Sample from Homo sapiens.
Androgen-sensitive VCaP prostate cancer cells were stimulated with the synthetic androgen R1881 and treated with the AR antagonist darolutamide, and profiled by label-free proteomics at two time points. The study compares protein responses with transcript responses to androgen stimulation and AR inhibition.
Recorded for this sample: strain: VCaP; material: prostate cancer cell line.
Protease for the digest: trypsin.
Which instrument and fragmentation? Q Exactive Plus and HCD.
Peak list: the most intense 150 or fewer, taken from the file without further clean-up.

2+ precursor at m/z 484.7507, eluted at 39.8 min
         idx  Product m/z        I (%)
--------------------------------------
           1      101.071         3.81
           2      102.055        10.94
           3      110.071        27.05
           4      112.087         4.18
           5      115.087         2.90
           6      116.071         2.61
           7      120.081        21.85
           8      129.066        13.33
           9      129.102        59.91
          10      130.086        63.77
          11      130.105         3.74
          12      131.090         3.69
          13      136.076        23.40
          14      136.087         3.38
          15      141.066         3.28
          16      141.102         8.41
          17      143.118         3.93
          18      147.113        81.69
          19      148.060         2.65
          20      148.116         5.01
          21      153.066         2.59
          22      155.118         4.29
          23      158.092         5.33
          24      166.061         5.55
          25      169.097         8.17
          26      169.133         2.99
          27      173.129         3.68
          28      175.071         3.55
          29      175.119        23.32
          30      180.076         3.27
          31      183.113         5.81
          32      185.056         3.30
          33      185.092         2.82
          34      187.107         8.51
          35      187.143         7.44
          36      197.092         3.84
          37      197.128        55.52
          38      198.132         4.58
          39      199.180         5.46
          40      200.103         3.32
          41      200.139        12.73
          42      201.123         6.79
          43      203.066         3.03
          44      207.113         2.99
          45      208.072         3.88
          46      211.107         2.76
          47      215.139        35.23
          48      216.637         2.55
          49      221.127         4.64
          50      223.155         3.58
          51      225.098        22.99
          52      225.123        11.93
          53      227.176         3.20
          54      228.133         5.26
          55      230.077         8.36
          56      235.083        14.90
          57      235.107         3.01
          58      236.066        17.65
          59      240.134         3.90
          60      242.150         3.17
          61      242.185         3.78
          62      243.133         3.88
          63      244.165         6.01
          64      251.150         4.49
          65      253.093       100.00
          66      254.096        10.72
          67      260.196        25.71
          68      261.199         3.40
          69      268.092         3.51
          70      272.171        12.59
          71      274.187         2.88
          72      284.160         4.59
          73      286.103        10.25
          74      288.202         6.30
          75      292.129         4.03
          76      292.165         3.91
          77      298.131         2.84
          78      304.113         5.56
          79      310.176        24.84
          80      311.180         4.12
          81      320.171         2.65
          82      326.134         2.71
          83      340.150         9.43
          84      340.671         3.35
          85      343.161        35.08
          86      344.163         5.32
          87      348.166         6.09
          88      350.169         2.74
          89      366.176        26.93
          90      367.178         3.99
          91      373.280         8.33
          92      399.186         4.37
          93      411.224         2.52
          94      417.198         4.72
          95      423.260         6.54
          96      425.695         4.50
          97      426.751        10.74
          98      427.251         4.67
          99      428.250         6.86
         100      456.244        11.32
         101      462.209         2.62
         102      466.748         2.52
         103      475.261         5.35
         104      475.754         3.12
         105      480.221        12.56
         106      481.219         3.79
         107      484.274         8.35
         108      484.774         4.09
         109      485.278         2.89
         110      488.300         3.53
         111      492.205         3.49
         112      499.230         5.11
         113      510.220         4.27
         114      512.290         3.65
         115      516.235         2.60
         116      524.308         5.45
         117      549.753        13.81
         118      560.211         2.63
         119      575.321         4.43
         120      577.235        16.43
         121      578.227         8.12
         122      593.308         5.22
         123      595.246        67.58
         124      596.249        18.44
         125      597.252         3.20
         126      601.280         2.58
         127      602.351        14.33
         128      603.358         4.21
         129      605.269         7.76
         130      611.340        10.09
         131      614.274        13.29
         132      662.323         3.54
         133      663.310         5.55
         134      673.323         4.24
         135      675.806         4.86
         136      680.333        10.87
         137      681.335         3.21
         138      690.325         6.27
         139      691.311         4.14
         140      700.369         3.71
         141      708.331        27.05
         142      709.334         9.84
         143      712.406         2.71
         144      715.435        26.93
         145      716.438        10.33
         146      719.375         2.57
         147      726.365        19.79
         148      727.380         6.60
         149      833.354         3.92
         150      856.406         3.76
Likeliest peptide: EIDSTLYK, probability 0.99
Mods: none; Error: +0.6 ppm; Intensity explained: 27%; Bonds covered: 6 of 7; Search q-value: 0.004; Source protein: Baculoviral IAP repeat-containing protein 2 (BIRC2, Q13490); Protein's organism: Homo sapiens; Stretches of unproven order: E1-I2
Marked peaks: 147.113 = y1 | 310.176 = y2 | 423.260 = y3 | 524.308 = y4 | 611.340 = y5 | 726.365 = y6 | 243.133 = b2 | 129.102 = y1-H2O | 130.086 = y1-NH3 | 292.165 = y2-H2O | 411.224 = y7-H2O++ | 225.123 = b2-H2O | 340.150 = b3-H2O | 102.055 = a1 | 215.139 = a2 | 286.103 = internal-DST-H2O | 304.113 = internal-DST | 417.198 = internal-IDST | 136.076 = immonium Y | 130.105 = y1-H2O isotope | 131.090 = y1-NH3 isotope | 148.116 = y1 isotope | 311.180 = y2 isotope